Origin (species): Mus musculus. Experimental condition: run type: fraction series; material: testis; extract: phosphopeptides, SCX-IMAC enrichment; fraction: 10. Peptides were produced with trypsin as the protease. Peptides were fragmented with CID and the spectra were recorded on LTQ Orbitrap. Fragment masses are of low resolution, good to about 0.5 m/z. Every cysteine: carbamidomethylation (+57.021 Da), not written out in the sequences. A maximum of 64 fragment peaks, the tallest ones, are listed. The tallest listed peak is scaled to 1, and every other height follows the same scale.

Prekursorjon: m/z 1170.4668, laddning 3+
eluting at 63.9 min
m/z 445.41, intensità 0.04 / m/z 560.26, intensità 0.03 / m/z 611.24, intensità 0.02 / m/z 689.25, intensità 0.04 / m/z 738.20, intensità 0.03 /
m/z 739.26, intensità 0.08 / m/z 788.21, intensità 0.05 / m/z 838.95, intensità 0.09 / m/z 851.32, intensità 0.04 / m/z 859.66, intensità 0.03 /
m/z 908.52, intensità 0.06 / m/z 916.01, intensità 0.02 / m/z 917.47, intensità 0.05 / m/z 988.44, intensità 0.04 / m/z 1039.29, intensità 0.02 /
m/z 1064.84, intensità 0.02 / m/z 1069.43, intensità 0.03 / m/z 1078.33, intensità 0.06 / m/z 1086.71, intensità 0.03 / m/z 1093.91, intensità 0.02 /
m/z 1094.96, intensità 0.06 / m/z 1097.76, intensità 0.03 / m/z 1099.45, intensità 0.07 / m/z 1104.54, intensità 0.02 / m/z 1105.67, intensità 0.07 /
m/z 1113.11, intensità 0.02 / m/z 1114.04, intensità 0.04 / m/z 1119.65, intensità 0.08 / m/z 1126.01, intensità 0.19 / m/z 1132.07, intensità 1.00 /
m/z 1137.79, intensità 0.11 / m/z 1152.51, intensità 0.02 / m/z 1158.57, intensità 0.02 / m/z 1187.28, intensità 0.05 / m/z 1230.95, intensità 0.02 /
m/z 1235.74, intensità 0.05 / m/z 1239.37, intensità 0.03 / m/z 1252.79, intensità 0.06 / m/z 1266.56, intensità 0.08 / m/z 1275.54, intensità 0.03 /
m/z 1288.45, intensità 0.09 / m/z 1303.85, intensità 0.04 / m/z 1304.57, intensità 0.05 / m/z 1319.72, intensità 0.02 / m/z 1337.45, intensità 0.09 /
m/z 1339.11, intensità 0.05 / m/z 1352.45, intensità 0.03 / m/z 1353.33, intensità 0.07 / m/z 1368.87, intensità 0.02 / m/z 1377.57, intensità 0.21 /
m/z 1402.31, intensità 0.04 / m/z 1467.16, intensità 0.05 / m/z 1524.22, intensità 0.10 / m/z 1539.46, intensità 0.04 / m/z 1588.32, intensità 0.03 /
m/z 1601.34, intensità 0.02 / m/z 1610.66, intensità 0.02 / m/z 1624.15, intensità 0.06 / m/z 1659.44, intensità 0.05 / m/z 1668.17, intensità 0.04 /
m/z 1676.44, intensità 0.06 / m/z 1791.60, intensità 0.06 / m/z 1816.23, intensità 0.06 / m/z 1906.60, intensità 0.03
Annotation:
689.25,y6
788.21,y7
988.44,y9
1119.65,y10
1266.56,y11
1337.45,y12
838.95,y15(2+)
1791.60,y16
1906.60,y17
1094.96,y19(2+)
1152.51,y20(2+)
1377.57,y24(2+)
1039.29,b9
1668.17,b29(2+)
611.24,b5-NH3
738.20,b6-H2O
739.26,b6-NH3
1524.22,b26-H2O(2+)
1288.45,b22-NH3(2+) or b22-H2O(2+)
1137.79,prec-H3PO4(3+)
Ranking:
1) QQFHSKPADS(+79.97)DS(+79.97)DDDPLEAFMAEVEDQAAR, good, 95%
Molecular formula: C140H211N39O61P2S
Error: -0.5 ppm
Cleavages seen: 14 of 29
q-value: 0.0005
Protein match: ATP-dependent RNA helicase DDX42 (Ddx42, Q810A7)
Position in protein: 100-129
Precursor neutral mass: 3508.379 Da